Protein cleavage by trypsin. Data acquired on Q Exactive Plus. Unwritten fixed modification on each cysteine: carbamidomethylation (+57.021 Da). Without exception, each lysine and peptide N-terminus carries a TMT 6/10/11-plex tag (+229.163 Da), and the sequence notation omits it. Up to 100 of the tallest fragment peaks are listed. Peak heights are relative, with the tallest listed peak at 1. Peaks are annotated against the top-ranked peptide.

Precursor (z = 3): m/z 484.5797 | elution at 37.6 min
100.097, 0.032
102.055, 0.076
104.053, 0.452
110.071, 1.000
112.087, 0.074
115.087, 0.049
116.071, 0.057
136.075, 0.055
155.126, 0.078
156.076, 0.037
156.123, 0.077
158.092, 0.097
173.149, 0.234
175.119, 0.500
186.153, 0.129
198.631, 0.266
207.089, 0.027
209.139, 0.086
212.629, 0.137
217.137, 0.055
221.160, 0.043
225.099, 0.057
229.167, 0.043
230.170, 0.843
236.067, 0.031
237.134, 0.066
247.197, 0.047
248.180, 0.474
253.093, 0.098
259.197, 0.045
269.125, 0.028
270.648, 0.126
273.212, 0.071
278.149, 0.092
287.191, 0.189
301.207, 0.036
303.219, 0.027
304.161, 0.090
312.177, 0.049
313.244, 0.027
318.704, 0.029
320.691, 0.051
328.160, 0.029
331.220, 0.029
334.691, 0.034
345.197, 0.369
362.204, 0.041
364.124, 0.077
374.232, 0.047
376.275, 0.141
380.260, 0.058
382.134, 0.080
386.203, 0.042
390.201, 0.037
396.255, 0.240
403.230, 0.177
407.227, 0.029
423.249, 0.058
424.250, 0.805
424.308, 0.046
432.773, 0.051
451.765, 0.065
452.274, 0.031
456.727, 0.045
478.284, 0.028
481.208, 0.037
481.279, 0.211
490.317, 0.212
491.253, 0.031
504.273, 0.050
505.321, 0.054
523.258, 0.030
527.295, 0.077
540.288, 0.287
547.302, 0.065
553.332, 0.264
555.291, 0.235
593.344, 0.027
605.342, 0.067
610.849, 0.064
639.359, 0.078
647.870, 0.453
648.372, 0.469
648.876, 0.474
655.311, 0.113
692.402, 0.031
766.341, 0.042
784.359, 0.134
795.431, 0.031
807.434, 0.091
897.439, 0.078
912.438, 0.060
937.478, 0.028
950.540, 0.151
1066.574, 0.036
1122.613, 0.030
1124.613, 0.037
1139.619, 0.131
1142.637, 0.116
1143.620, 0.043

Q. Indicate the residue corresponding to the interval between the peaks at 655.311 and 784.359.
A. Between the peaks lies a gap of 129.048, matching glutamate (E), for which the residue mass is 129.043.

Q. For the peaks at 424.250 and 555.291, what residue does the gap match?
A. Peak-to-peak difference 131.041; matches methionine (M), residue mass 131.040.

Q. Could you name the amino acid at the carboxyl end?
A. Arginine (R)

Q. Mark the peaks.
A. 175.119 -> y1; 304.161 -> y2; 403.230 -> y3; 540.288 -> y4; 270.648 -> y4 2+; 655.311 -> y5; 328.160 -> y5 2+; 784.359 -> y6; 897.439 -> y7; 287.191 -> b1; 424.250 -> b2; 212.629 -> b2 2+; 555.291 -> b3; 278.149 -> b3 2+; 334.691 -> b4 2+; 912.438 -> b6; 456.727 -> b6 2+; 158.092 -> y1-NH3; 386.203 -> y3-NH3; 523.258 -> y4-NH3; 766.341 -> y6-H2O; 259.197 -> a1; 396.255 -> a2; 527.295 -> a3; 209.139 -> internal HV-CO; 225.099 -> internal N[Deamidated]H-CO; 237.134 -> internal HV; 253.093 -> internal N[Deamidated]H; 364.124 -> internal EN[Deamidated]H-H2O; 382.134 -> internal EN[Deamidated]H; 102.055 -> imm. E; 104.053 -> imm. M; 110.071 -> imm. H; 112.087 -> imm. R-NH3; 230.170 -> intact tag

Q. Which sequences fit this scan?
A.
#1 GHMLEN[Deamidated]HVER (0.99)

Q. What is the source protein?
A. Inter-alpha-trypsin inhibitor heavy chain H1 (ITIH1, Q0VCM5), residues 550 to 559.

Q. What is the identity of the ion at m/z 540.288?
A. The identity of the m/z 540.288 peak is y4: the last 4 residues (HVER), charge 1+.

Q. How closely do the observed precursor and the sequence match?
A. Expected m/z 484.5803; deviation -1.2 ppm.

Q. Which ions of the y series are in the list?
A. y1, y2, y3, y4, y5, y6 and y7.